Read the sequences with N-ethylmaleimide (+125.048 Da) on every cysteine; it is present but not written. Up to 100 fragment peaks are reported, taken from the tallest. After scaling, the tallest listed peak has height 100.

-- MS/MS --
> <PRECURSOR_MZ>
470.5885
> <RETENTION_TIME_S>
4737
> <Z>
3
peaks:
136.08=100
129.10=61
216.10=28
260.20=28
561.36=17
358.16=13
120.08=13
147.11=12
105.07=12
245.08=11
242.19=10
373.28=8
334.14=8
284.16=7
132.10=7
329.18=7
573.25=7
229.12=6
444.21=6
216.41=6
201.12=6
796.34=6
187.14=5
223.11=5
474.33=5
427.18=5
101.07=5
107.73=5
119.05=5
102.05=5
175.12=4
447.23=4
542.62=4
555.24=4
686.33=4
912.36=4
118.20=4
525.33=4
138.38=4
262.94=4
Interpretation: SQIDELYSTIKI, secure, 99%
Modified residues: none; Formula: C63H104N14O22; Calculated mass: 1408.7450 Da; Precursor mass error: -0.9 ppm; Explained intensity: 62%; Bond coverage: 10 of 11; Precursor neutral mass: 1408.744 Da
Peak identities: 101.07 is immonium Q | 102.05 is immonium E | 132.10 is y1 | 136.08 is immonium Y | 187.14 is y3 2+ | 201.12 is int ID-CO | 216.10 is b2 | 229.12 is int ID | 242.19 is y2-H2O | 245.08 is int DE | 260.20 is y2 | 329.18 is b3 | 358.16 is int IDE | 373.28 is y3 | 427.18 is b4-NH3 | 444.21 is b4 | 474.33 is y4 | 555.24 is b5-H2O | 561.36 is y5 | 573.25 is b5 | 686.33 is b6

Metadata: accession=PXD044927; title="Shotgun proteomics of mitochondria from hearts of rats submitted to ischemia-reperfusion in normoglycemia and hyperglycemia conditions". The sample analysed here came from Rattus norvegicus. Recorded for this sample: material: cardiac mitochondria; treatment: ex vivo ischemia-reperfusion; medium: hyperglycemic Krebs-Henseleit buffer. Proteolytic enzyme: trypsin. The mass spectrometer was Q Exactive HF.